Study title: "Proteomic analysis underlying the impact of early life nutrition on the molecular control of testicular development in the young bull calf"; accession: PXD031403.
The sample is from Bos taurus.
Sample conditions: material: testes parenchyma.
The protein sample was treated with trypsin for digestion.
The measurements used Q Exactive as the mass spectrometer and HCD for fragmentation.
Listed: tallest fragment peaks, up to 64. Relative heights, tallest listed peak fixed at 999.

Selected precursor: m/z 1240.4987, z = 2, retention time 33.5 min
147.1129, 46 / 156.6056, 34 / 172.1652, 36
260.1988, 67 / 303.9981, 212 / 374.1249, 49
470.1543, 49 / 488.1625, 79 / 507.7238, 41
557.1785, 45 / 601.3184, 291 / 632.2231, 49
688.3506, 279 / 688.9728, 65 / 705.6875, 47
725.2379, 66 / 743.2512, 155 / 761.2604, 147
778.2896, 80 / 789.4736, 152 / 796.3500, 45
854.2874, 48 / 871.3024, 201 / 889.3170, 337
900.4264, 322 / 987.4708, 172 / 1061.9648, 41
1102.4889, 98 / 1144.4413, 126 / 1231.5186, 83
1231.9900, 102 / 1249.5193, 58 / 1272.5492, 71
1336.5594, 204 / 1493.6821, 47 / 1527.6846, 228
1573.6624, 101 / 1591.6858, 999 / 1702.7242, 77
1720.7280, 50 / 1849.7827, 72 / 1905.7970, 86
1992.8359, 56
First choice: GGDEESGEQPSASM(ox)DSPDSPDELK (very strong, 99%)
Mods: oxidation on M14
Formula: C97H150N26O48S
Calculated mass: 2478.9817 Da
Precursor error: +0.5 ppm
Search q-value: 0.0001
Protein match: A-kinase anchoring protein 12 (AKAP12, A0A3Q1MSB2)
Residues: 511-534
Order not fixed by the main ion series: G1-E5, P10-A12, P17-D18, P20-E22
Peak assignments:
  1591.69 y15
  889.32 b9
  900.43 y8
  601.32 y5
  688.35 y6
  1527.68 y15-CH4SO
  1336.56 y12
  871.30 b9-H2O
  987.47 y9
  743.25 b8-H2O
  761.26 b8
  1144.44 b12
  1231.99 prec-NH3++
  1573.66 y15-H2O
  1102.49 y10
  1905.80 y18
  1231.52 y11-H2O
  488.16 b5
  1702.72 y16-NH3
  260.20 y2
  1249.52 y11
  1992.84 y19
  470.15 b5-H2O
  632.22 b7
  147.11 y1
  557.18 b6-H2O
  796.35 y15++